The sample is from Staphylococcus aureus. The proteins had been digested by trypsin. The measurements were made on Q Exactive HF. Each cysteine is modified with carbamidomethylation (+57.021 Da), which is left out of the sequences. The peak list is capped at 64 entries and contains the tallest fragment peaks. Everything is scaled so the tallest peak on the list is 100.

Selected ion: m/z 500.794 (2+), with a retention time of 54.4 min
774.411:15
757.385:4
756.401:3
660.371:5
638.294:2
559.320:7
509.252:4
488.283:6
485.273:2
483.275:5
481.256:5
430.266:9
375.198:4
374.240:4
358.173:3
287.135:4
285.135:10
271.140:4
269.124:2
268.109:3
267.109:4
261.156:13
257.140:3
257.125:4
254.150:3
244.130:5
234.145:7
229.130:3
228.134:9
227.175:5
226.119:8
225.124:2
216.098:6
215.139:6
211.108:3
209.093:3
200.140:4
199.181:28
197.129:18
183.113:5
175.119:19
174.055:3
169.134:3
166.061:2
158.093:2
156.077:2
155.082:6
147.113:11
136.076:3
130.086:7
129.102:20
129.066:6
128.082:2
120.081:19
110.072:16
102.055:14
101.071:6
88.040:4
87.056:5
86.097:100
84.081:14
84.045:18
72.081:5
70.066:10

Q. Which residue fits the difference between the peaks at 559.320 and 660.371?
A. gap=101.051; residue=threonine (T); residue mass=101.048

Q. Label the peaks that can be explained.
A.
* 175.119 = y1 +R
* 375.198 = y3 +AE
* 488.283 = y4 +I
* 559.320 = y5 +A
* 660.371 = y6 +T
* 774.411 = y7 +N
* 227.175 = b2 +LI
* 158.093 = y1-NH3
* 287.135 = y2-NH3
* 358.173 = y3-NH3
* 756.401 = y7-H2O
* 757.385 = y7-NH3
* 199.181 = a2
* 84.045 = E-H2O immonium
* 86.097 = L/I immonium
* 87.056 = N immonium
* 102.055 = E immonium

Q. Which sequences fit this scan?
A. LINTAIAER (prob. 0.99)